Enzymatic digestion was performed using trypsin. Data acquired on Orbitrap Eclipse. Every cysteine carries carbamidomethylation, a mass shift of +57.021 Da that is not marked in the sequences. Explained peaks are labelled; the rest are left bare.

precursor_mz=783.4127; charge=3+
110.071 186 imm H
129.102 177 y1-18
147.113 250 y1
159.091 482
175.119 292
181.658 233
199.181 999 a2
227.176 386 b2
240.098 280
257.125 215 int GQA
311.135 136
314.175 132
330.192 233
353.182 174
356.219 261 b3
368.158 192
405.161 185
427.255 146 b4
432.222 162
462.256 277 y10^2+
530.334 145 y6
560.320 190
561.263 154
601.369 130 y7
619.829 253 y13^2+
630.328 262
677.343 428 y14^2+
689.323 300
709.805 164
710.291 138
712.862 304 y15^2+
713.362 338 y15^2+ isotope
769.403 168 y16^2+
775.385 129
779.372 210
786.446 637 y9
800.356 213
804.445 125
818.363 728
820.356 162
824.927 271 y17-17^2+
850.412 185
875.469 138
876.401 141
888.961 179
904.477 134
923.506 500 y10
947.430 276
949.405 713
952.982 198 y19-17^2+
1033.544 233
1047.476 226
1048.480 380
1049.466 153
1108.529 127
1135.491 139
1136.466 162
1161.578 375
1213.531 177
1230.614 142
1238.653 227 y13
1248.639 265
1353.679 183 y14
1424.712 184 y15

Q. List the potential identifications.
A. LLEAQQQLAN(deam)SEVHGQAGGGLVK
Assignment confidence: high, 99%
Alternative assignments: -